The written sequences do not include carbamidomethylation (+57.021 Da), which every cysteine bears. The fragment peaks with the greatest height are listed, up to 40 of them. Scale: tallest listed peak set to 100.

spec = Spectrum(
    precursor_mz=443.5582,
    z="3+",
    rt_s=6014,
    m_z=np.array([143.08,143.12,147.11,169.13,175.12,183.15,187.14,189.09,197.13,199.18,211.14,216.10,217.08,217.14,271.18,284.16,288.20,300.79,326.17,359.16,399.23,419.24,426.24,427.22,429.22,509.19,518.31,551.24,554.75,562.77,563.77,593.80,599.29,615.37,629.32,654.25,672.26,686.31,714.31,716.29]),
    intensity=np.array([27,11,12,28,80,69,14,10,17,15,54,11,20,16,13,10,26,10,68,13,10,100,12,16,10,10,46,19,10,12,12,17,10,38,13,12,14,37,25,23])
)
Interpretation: unidentified
Observed mass: 1327.653 Da

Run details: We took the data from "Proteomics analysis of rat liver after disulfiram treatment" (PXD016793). The sample is from Rattus norvegicus. The proteins had been digested by trypsin. The instrument in this experiment was Q Exactive; ions were fragmented by HCD.